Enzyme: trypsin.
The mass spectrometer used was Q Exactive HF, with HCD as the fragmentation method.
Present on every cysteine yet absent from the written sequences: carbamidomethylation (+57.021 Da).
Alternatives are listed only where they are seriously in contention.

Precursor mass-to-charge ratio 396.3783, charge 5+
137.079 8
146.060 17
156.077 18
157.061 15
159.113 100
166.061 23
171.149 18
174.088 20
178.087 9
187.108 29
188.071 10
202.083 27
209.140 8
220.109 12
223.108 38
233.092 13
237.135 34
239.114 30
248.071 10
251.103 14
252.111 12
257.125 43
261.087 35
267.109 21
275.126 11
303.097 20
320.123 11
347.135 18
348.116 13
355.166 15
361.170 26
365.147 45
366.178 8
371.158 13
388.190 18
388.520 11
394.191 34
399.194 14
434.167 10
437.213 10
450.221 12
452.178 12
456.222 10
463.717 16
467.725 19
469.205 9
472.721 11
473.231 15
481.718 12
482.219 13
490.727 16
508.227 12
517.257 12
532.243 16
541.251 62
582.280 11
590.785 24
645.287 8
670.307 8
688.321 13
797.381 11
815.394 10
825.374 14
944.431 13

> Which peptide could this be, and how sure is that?
NSYSCSVVHEGLHNHHT
Confidence: 99%

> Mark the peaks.
int. SV-CO	159.113
a2+	174.088
int. SV	187.108
b2+	202.083
int. VH-CO	209.140
int. SY-CO	223.108
int. SY-H2O	233.092
int. VH	237.135
y2-H2O+	239.114
int. SC	248.071
int. SY	251.103
int. HN	252.111
y2+	257.125
int. HE	267.109
int. HH	275.126
b3-H2O+	347.135
b3-NH3+	348.116
y9+++	361.170
b3+	365.147
int. VHE	366.178
y7-H2O++	399.194
b4-H2O+	434.167
int. HEGL	437.213
b4+	452.178
y12+++	456.222
y8-H2O++	463.717
y8++	472.721
y4+	508.227
y9-H2O++	532.243
y9++	541.251
y10++	590.785
y5+	645.287
y7-H2O+	797.381
y7+	815.394
y8+	944.431